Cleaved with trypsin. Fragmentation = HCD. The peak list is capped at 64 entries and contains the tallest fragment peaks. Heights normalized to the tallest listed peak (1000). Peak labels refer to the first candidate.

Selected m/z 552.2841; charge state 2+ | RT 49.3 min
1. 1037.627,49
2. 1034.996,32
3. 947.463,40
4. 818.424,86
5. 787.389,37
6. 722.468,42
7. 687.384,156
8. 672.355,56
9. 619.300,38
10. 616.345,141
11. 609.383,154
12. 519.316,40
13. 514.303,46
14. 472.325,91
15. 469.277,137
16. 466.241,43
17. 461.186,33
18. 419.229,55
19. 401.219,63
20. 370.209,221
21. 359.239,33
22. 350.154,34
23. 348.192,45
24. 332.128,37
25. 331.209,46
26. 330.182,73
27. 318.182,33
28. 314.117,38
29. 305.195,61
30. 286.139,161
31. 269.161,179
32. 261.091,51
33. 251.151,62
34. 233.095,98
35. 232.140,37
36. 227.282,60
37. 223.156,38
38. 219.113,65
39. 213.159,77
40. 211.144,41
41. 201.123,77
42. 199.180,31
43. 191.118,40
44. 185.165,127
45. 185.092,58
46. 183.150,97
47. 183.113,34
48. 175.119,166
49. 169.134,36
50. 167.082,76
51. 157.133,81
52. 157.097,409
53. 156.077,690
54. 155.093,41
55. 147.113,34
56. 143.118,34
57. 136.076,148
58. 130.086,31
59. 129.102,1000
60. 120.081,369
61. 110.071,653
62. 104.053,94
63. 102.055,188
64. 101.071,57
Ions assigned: a2 129.102; y1 156.077; imm(H) 110.071; b2 157.097; imm(F) 120.081; y3 370.209; imm(E) 102.055; y2 269.161; b3 286.139; y6 687.384; y5 616.345; y4 469.277; int(EM-CO) 233.095; imm(M) 104.053; y7 818.424; int(VT) 201.123; int(FVT-H2O) 330.182; int(AF) 219.113; y2-H2O 251.151; int(AFVT) 419.229; int(EM) 261.091; int(FVT) 348.192; int(AF-CO) 191.118; y8 947.463; int(EMA-H2O) 314.117; int(EMA) 332.128; int(MAF) 350.154; int(VT-H2O) 183.113; int(AFV) 318.182
Candidate peptides:
1) GVEMAFVTLH - 0.99
Elemental formula: C50H78N12O14S
Theoretical neutral mass: 1102.5481 Da
Backbone bonds with an ion: 8 of 9
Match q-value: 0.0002